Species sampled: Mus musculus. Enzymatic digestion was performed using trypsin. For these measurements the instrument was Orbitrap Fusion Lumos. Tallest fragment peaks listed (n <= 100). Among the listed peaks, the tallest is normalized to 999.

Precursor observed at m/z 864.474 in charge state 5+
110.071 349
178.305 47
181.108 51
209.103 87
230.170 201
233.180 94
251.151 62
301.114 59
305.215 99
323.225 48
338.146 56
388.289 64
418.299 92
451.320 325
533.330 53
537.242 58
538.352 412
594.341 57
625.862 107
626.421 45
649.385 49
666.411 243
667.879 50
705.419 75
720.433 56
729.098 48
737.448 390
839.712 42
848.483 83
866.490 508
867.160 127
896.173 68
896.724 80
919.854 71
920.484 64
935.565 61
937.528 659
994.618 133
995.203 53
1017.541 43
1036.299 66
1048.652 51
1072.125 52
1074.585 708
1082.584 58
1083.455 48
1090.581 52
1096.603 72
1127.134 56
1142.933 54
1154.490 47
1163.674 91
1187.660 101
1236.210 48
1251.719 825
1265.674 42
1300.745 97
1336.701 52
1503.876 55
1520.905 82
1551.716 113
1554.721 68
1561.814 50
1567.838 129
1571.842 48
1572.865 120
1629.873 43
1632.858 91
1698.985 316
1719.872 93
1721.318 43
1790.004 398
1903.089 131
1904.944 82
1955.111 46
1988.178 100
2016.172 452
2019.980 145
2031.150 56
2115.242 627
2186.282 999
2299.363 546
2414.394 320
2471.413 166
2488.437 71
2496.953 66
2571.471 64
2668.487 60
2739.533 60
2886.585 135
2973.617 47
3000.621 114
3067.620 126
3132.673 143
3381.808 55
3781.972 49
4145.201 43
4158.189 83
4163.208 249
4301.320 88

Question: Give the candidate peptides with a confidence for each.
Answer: [TMTpro]-GK[TMTpro]AEAADLRPGDIIVAIN[Deamidated]GQSAENMLHAEAQSK[TMTpro]
Probability correct: 98%

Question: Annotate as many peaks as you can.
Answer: 451.320 y1 +K[TMTpro] | 538.352 y2 +S | 666.411 y3 +Q | 737.448 y4 +A | 866.490 y5 +E | 937.528 y6 +A | 1074.585 y7 +H | 1187.660 y8 +L | 594.341 y8(2+) | 1719.872 y13 | 1904.944 y15 +GQ | 2019.980 y16 +N[Deamidated] | 3067.620 y26 | 994.618 b4 | 533.330 b5(2+) +A | 1251.719 b7 +AD | 1520.905 b9 +LR | 1790.004 b12 +PGD | 1903.089 b13 +I | 2016.172 b14 +I | 2115.242 b15 +V | 2186.282 b16 +A | 2299.363 b17 +I | 2414.394 b18 +N[Deamidated] | 2471.413 b19 +G | 1236.210 b19(2+) | 867.160 b20(3+) +Q | 896.173 b21(3+) +S | 919.854 b22(3+) +A | 2886.585 b23 +E | 3000.621 b24 +N | 3381.808 b27 +MLH | 649.385 y3-NH3 | 848.483 y5-H2O | 1503.876 b9-NH3 | 2668.487 b21-H2O | 2739.533 b22-H2O | 1988.178 a14 | 181.108 internal-HA-CO | 209.103 internal-HA | 251.151 internal-LH | 301.114 internal-N[Deamidated]GQ | 338.146 internal-HAE | 110.071 immonium H | 305.215 cleaved tag

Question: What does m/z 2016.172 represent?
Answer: m/z 2016.172 is b14: the first 14 residues (GKAEAADLRPGDII), charge 1+.

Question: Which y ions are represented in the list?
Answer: y1, y2, y3, y4, y5, y6, y7, y8, y13, y15, y16 and y26.